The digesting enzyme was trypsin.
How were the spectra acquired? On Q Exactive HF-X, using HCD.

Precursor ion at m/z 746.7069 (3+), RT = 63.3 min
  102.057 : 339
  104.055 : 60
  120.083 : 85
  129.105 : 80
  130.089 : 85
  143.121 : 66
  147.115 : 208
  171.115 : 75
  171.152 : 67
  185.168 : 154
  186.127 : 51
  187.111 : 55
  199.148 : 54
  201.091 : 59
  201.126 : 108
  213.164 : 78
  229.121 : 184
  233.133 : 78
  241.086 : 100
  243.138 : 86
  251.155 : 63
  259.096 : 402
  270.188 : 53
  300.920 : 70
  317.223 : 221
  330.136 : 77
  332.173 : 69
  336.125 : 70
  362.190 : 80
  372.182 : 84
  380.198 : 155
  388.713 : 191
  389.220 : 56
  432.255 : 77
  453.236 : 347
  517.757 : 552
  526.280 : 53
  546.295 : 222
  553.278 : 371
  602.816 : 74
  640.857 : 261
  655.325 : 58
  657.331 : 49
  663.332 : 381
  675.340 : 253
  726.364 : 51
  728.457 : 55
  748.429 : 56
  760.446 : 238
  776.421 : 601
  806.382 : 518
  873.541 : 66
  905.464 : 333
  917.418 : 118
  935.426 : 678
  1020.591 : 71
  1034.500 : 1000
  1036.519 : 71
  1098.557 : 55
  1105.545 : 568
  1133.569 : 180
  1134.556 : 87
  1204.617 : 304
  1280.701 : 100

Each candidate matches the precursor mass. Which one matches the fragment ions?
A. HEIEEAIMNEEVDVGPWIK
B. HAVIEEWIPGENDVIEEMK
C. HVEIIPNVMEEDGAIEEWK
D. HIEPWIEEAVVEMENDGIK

Answer: D

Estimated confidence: 99%
Peak labels: 147.115 y1 | 317.223 y3 | 432.255 y4 | 546.295 y5 | 675.340 y6 | 806.382 y7 | 935.426 y8 | 1133.569 y10 | 251.155 b2 | 380.198 b3 | 663.332 b5 | 332.173 b5^2+ | 776.421 b6 | 388.713 b6^2+ | 905.464 b7 | 453.236 b7^2+ | 1034.500 b8 | 517.757 b8^2+ | 1105.545 b9 | 553.278 b9^2+ | 1204.617 b10 | 602.816 b10^2+ | 129.105 y1-H2O | 130.089 y1-NH3 | 657.331 y6-H2O | 917.418 y8-H2O | 362.190 b3-H2O | 748.429 a6 | 143.121 internal AV-CO | 171.115 internal AV | 171.152 internal VV-CO | 199.148 internal VV | 201.091 internal EA | 201.126 internal VE-CO | 229.121 internal VE | 241.086 internal EE-H2O | 243.138 internal IE | 259.096 internal EE | 330.136 internal EEA | 372.182 internal IEE | 102.057 immonium E | 104.055 immonium M